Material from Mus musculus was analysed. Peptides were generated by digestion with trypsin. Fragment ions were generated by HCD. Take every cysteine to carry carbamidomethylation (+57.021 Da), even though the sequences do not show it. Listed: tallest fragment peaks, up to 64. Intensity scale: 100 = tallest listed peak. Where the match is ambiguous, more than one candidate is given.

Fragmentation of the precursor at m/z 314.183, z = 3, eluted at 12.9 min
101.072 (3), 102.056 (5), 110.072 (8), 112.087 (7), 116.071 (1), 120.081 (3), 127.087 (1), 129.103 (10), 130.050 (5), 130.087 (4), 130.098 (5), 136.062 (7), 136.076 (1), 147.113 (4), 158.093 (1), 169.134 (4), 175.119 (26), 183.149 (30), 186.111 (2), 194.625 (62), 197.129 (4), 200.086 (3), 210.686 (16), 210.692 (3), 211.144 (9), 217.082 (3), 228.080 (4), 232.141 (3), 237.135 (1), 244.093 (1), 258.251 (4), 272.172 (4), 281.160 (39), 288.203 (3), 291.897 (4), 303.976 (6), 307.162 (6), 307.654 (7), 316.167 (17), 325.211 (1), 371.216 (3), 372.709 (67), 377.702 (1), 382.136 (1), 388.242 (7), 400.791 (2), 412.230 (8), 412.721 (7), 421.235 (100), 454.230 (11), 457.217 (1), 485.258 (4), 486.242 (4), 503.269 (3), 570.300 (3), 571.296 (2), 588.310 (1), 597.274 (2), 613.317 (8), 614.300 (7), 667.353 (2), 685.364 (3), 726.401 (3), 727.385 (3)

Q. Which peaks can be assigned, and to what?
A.
ion	m/z
y(1) +R	175.119
y(3) +GR	388.242
y(3)++	194.625
y(4) +D	503.269
y(5)++ +Q	316.167
y(6)++ +L	372.709
y(7)++ +P	421.235
y(7)+++	281.160
b(2) +VP	197.129
y(1)-NH3	158.093
y(3)-NH3	371.216
y(3)-NH3++	186.111
y(4)-H2O	485.258
y(4)-NH3	486.242
y(5)-H2O	613.317
y(5)-NH3	614.300
y(5)-H2O++	307.162
y(5)-NH3++	307.654
y(6)-H2O	726.401
y(6)-NH3	727.385
y(7)-H2O++	412.230
y(7)-NH3++	412.721
a(2)	169.134
int(PL-CO)	183.149
int(PL)	211.144
int(QD)	244.093
int(PLQD)	454.230
int(QDGR)	457.217
int(PLQDGR)	667.353
immonium Q	101.072
immonium R-NH3	112.087

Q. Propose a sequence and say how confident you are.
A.
  VPLQDGRR	99%